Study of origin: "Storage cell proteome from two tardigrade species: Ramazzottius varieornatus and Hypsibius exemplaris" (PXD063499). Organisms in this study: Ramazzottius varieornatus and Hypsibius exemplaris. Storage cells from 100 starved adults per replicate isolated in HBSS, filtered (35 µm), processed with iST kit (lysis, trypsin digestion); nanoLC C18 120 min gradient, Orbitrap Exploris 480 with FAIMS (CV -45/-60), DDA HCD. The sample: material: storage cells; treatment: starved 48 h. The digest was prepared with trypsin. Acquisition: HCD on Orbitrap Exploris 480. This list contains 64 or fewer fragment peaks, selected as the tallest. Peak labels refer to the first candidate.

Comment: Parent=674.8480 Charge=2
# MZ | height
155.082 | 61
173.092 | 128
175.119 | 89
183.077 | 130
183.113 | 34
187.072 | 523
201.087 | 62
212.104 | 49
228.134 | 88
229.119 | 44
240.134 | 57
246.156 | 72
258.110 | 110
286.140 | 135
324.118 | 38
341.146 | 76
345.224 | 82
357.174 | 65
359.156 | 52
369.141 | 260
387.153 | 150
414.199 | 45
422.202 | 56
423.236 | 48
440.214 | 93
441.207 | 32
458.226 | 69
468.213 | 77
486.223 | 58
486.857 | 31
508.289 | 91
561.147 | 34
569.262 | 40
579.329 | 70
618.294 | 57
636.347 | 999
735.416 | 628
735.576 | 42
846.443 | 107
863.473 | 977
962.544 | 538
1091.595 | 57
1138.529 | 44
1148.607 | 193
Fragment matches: 173.092 (a2); 175.119 (y1); 183.077 (b2-H2O); 187.072 (int. GE); 201.087 (b2); 228.134 (int. VQ); 229.119 (int. EV); 246.156 (y2); 258.110 (b3); 286.140 (int. GEV); 345.224 (y3); 357.174 (int. EVQ); 359.156 (a4); 369.141 (b4-H2O); 387.153 (b4); 414.199 (int. GEVQ); 458.226 (a5); 468.213 (b5-H2O); 486.223 (b5); 508.289 (y4); 579.329 (y5); 636.347 (y6); 735.416 (y7); 846.443 (y8-NH3); 863.473 (y8); 962.544 (y9); 1091.595 (y10); 1148.607 (y11)
Top hit: EAGEVQVGAYVAR (very strong)
Chemical formula: C58H93N17O20 | From protein: Uncharacterized protein (BV898_17010, A0A9X6NFX3)